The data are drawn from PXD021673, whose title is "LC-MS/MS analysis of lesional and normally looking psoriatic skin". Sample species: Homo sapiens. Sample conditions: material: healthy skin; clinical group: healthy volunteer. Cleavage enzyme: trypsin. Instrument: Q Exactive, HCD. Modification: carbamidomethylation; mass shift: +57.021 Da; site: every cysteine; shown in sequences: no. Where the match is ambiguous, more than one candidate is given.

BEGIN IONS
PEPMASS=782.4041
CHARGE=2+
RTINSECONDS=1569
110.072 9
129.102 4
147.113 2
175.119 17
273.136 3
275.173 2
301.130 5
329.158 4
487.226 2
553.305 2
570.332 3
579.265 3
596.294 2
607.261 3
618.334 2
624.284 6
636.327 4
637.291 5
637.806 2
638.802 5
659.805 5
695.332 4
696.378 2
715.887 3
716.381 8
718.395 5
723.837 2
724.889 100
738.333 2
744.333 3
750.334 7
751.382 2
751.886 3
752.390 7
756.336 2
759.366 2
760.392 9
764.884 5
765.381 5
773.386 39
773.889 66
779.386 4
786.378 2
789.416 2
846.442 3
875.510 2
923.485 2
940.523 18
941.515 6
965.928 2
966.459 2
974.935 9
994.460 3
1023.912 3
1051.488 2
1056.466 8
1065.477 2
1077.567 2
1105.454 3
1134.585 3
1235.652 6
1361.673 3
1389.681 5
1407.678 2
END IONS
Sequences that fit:
#1 DGRTGHP(ox)GTVGPAGIR: likely, 70%
#2 another sequence or form: long shot, 30%
Identified fragments: imm H (110.072) | y1 (175.119) | b3 (329.158) | b5 (487.226) | y6-NH3 (553.305) | y6 (570.332) | a6 (596.294) | b6-NH3 (607.261) | y13++ (618.334) | b6 (624.284) | b14++ (638.802) | y14++ (696.378) | y15-H2O++ (715.887) | y15-NH3++ (716.381) | y15++ (724.889) | precursor-H2O++ (773.386) | precursor-NH3++ (773.889) | y10-NH3 (923.485) | y10 (940.523) | b10 (994.460) | b11 (1051.488) | y11 (1077.567) | y12 (1134.585) | y13 (1235.652) | b15 (1389.681)